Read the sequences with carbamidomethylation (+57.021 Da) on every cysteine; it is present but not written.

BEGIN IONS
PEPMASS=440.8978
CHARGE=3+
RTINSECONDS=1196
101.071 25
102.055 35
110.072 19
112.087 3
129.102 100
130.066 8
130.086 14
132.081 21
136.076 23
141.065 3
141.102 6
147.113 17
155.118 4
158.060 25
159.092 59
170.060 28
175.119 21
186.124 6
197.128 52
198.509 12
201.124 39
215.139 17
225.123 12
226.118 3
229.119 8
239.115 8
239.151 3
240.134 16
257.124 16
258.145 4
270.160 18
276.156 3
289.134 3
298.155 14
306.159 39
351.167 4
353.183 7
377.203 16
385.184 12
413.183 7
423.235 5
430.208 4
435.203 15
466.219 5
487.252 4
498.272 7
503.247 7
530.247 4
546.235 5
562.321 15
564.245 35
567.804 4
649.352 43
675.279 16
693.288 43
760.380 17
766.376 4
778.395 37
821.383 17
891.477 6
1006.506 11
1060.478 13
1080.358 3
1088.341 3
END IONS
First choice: WKDIESGKTEK
Conf.: 99%
Formula: C58H93N15O20
Calculated mass: 1319.6721 Da
Mass error: -0.4 ppm
Bond coverage: 9 of 10
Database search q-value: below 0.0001
Protein: LIM zinc-binding domain-containing protein (A0A3Q0KKZ5)
Protein positions: 213-223
Organism: Schistosoma mansoni
Annotation:
y1	147.113
y2	276.156
y3	377.203
y5	562.321
y6	649.352
y7	778.395
y8	891.477
y9	1006.506
y10++	567.804
b3	430.208
y1-H2O	129.102
y1-NH3	130.086
y2-H2O	258.145
y7-H2O	760.380
b2-NH3	298.155
b3-NH3	413.183
Imm-E	102.055
Imm-W	159.092
Further peaks fit a co-eluting peptide: ELQQKEEEMR, charge 3, m/z 440.55; its peaks: y1 175.119, y2 306.159, y3 435.203, y4 564.245, y5 693.288, y6 821.383

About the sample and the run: Taxon: Schistosoma mansoni. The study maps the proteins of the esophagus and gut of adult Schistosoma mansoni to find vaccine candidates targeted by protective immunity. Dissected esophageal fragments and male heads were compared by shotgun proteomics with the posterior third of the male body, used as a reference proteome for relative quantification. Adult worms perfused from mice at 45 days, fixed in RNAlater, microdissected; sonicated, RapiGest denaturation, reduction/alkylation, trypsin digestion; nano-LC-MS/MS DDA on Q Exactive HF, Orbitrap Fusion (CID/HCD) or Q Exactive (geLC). Recorded for this sample: material: esophageal fragment; time: adult, 45 days after mouse infection. Cleaved with trypsin.